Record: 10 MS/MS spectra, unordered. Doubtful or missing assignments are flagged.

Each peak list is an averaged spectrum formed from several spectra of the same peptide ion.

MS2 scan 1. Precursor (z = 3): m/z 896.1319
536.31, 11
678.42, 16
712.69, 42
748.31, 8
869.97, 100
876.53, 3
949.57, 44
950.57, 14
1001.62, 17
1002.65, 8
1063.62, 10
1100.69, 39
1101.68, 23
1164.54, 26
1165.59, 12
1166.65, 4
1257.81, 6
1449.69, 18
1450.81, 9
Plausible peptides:
- [iTRAQ8plex]-QNMPLLVHGEVTDPSIDVFDR: 90%
Matched intensity: 81% | Backbone bonds with an ion: 9 of 20
Peak annotations: 536.31: y4, 678.42: b3, 712.69: b10^2+, 869.97: b13^2+, 1001.62: b6, 1002.65: b6 isotope, 1063.62: y9, 1100.69: b7, 1101.68: b7 isotope, 1164.54: y10, 1165.59: y10 isotope, 1449.69: y13, 1450.81: y13 isotope

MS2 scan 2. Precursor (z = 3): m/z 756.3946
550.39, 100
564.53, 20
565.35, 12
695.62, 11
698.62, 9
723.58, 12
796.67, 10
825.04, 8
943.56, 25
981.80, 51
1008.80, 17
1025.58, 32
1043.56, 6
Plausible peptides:
- [iTRAQ8plex]-FDVEVFDPADDYVK[iTRAQ8plex]: 60%
Peak annotations: 550.39: y2, 943.56: y5

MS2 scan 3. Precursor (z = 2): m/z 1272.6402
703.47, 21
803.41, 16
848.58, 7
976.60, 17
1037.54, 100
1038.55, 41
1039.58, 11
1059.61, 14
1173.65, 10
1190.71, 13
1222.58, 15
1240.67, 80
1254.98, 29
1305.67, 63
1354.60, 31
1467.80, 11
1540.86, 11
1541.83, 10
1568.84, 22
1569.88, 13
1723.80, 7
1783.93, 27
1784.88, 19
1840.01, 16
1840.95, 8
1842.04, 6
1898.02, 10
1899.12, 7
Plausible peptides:
- [iTRAQ8plex]-VDEISQTIDSDSFTVQNSVR: 90%
Matched intensity: 67% | Backbone bonds with an ion: 8 of 19
Peak annotations: 803.41: y7, 848.58: b5, 976.60: b6, 1037.54: y9, 1038.55: y9 isotope, 1059.61: b7-H2O, 1173.65: b8-NH3, 1190.71: b8, 1222.58: y11-NH3, 1305.67: b9, 1354.60: y12, 1467.80: y13, 1568.84: y14, 1569.88: y14 isotope, 1723.80: b13-H2O, 1783.93: y16, 1784.88: y16 isotope

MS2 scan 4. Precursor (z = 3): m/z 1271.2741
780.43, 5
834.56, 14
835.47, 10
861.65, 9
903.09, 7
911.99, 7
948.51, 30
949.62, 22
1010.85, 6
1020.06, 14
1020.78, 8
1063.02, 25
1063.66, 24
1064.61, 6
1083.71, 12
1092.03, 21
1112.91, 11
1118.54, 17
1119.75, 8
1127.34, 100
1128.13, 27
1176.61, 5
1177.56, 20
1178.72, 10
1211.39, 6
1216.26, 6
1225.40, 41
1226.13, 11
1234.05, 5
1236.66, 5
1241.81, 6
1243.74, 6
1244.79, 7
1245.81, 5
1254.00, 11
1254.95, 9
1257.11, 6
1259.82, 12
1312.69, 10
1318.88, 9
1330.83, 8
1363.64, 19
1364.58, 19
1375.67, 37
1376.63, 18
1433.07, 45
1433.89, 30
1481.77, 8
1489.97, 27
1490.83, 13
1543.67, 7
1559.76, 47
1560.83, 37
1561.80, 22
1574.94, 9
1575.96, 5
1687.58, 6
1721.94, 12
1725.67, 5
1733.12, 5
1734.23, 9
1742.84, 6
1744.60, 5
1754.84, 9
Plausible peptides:
- [iTRAQ8plex]-YRPASSYNSPFFTTNSGAPVWNN[Deamidated]NSSMTVGPR: 60%
- [iTRAQ8plex]-YRPASSYNSPFFTTNSGAPVWNNN[Deamidated]SSMTVGPR: 20%
- [iTRAQ8plex]-YRPASSYNSPFFTTNSGAPVWN[Deamidated]NNSSMTVGPR: 10%
The peaks do not settle the modification site.
Peak annotations for the leading candidate: 780.43: y14^2+, 834.56: y8, 861.65: b12^2+, 911.99: b13^2+, 948.51: y9, 949.62: y9 isotope, 1063.02: b16^2+, 1118.54: b18-NH3^2+ or b18-H2O^2+, 1127.34: b18^2+, 1177.56: y11, 1178.72: y11 isotope, 1216.26: b20-H2O^2+, 1225.40: b20^2+, 1241.81: y23^2+, 1243.74: b8, 1312.69: b9-H2O, 1330.83: b9, 1363.64: y12, 1364.58: y12 isotope, 1433.07: b23^2+, 1489.97: b24^2+, 1559.76: y14, 1560.83: y14 isotope, 1574.94: b11, 1575.96: b11 isotope, 1721.94: b12

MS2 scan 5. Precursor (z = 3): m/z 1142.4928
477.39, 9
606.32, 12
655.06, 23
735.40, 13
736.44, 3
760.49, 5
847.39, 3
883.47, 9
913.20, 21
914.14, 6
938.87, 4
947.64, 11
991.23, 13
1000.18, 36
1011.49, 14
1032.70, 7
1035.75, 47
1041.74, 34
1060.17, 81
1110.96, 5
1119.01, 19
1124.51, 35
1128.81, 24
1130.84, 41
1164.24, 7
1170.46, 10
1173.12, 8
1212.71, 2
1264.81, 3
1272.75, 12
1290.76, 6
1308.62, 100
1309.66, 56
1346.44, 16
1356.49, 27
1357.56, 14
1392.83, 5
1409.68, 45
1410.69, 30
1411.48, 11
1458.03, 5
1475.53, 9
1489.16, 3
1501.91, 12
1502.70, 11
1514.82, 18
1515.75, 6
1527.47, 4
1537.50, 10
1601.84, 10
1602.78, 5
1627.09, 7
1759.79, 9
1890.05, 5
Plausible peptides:
- [iTRAQ8plex]-GSGSSGSDGSSGEGTSGTEQTPEAEFEEASGSR: 90%
Matched intensity: 60% | Backbone bonds with an ion: 13 of 32
Peak annotations: 477.39: y5, 606.32: y6, 655.06: y12^2+, 735.40: y7, 736.44: y7 isotope, 913.20: y17^2+, 947.64: y18-H2O^2+, 1000.18: b20-H2O^2+, 1011.49: y9, 1035.75: y20^2+, 1128.81: y22^2+, 1170.46: b11, 1272.75: b25^2+, 1308.62: y12, 1309.66: y12 isotope, 1346.44: b26^2+, 1356.49: b13, 1357.56: b13 isotope, 1409.68: y13, 1475.53: b28^2+, 1489.16: y31^2+, 1501.91: b29-H2O^2+, 1514.82: b15, 1515.75: b15 isotope, 1601.84: b16, 1602.78: b16 isotope, 1759.79: b18

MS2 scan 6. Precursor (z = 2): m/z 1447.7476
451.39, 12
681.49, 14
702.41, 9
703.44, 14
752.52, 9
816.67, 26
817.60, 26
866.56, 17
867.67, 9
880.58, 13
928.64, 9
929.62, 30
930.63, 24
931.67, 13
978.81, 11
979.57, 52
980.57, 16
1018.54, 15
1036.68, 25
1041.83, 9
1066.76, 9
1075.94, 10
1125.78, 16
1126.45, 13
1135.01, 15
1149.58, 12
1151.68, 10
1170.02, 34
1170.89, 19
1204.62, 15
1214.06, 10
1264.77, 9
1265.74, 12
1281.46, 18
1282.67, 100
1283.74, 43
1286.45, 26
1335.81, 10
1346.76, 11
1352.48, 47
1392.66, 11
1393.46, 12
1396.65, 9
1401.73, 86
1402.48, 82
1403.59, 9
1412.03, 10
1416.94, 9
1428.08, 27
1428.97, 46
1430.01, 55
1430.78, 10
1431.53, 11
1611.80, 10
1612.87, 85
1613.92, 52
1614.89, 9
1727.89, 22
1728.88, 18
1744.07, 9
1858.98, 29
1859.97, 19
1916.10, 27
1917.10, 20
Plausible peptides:
- [iTRAQ8plex]-VNYANISTN[Deamidated]NYALDEVEEVK[iTRAQ8plex]: 95%
Matched intensity: 45% | Backbone bonds with an ion: 13 of 19
Peak annotations: 451.39: y1, 681.49: b3, 752.52: b4, 866.56: b5, 867.67: b5 isotope, 979.57: b6, 980.57: b6 isotope, 1018.54: y6-H2O, 1036.68: y6, 1066.76: b7, 1149.58: b8-H2O, 1151.68: y7, 1264.77: y8, 1265.74: b9-NH3, 1282.67: b9, 1283.74: b9 isotope, 1335.81: y9, 1396.65: b10, 1612.87: y11, 1613.92: y11 isotope, 1727.89: y12, 1728.88: y12 isotope, 1858.98: b14, 1859.97: b14 isotope, 1916.10: y14, 1917.10: y14 isotope

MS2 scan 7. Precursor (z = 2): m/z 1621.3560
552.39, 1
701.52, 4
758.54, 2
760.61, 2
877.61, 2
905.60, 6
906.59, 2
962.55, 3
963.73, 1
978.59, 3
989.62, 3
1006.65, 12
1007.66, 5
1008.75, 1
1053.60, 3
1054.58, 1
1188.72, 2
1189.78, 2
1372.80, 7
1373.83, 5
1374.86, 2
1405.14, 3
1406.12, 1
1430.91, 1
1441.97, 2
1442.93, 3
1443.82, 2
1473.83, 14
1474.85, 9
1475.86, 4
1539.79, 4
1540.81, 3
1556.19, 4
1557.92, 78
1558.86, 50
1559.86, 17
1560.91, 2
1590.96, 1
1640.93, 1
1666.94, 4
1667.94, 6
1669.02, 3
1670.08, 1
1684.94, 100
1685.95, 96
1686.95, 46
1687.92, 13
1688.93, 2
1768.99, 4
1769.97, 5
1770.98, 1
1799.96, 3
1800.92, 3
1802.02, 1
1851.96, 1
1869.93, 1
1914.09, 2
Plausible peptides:
- [iTRAQ8plex]-EAPVGFTPPQ[Deamidated]LDPNTPSPIFAGSTGGLLR: 85%
Matched intensity: 78% | Backbone bonds with an ion: 10 of 28
Peak annotations: 701.52: b4, 758.54: b5, 760.61: y8, 905.60: b6, 906.59: b6 isotope, 989.62: b7-NH3, 1006.65: b7, 1007.66: b7 isotope, 1188.72: y12, 1189.78: y12 isotope, 1372.80: y14, 1373.83: y14 isotope, 1442.93: b11, 1443.82: b11 isotope, 1473.83: y15, 1474.85: y15 isotope, 1539.79: b12-H2O, 1557.92: b12, 1558.86: b12 isotope, 1666.94: y17-H2O, 1667.94: y17-NH3, 1669.02: y17-NH3 isotope, 1684.94: y17, 1685.95: y17 isotope, 1768.99: b14, 1769.97: b14 isotope, 1799.96: y18, 1800.92: y18 isotope

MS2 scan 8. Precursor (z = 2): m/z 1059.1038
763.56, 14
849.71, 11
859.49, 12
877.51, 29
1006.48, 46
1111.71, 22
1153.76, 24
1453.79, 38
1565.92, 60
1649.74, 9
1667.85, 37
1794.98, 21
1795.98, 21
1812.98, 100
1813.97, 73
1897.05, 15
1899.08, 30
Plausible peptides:
- [iTRAQ8plex]-TFPNLSFGWVNVK[iTRAQ8plex]: 90%
Matched intensity: 35% | Backbone bonds with an ion: 5 of 12
Peak annotations: 763.56: y4, 859.49: b5-H2O, 877.51: b5, 1006.48: y6, 1111.71: b7, 1153.76: y7, 1453.79: b10, 1649.74: b12-NH3

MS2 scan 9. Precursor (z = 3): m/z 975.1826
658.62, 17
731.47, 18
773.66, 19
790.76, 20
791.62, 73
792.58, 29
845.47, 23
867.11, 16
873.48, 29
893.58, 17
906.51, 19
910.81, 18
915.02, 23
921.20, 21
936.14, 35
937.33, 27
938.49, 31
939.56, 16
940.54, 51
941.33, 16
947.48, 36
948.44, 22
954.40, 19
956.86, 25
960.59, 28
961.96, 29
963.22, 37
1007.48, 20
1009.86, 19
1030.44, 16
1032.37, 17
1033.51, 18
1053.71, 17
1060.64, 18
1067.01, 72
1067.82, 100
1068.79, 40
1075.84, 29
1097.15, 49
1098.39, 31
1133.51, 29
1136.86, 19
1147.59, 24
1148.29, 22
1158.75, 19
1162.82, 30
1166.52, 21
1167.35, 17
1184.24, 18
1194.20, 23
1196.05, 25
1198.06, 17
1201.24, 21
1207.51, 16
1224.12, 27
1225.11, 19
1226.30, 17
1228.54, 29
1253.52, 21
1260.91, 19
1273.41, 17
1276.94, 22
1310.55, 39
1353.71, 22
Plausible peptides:
- [iTRAQ8plex]-DIAGIAMGIEIESHEFDPVGSK[iTRAQ8plex]: 90%
Matched intensity: 21% | Backbone bonds with an ion: 7 of 21
Peak annotations: 791.62: y5, 792.58: y5 isotope, 845.47: b6, 906.51: y6, 936.14: b15^2+, 1009.86: b16^2+, 1033.51: b8, 1053.71: y7, 1067.01: b17^2+, 1075.84: y17^2+, 1196.05: y20^2+

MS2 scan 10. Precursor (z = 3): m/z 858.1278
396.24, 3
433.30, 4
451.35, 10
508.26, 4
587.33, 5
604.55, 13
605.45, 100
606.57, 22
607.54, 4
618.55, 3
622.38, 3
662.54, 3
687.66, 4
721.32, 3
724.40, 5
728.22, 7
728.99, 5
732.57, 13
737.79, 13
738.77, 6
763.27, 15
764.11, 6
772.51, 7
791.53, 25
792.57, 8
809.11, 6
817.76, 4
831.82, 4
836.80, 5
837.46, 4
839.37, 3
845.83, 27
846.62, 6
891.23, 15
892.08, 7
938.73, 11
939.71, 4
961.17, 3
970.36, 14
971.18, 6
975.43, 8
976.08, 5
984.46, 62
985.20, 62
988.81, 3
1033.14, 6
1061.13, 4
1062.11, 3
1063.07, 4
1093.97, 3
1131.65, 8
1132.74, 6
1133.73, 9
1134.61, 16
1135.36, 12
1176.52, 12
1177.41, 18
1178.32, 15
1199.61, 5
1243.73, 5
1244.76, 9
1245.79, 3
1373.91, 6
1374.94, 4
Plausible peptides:
- [iTRAQ8plex]-QSLVN[Deamidated]GGGIIETC[Carbamidomethyl]FWPGK[iTRAQ8plex]: 98%
Matched intensity: 48% | Backbone bonds with an ion: 12 of 17
Peak annotations: 396.24: y4^2+, 433.30: b1, 451.35: y1, 605.45: y3, 606.57: y3 isotope, 732.57: b4, 737.79: b12^2+, 791.53: y4, 792.57: y4 isotope, 938.73: y5, 939.71: y5 isotope, 970.36: y15^2+, 984.46: b15^2+, 1033.14: b16^2+, 1131.65: b9, 1132.74: b9 isotope, 1199.61: y7, 1244.76: b10, 1245.79: b10 isotope, 1373.91: b11, 1374.94: b11 isotope

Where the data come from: Sample from Arabidopsis thaliana. Which fragmentation method? CID. Fragment masses are of low resolution, good to about 0.5 m/z.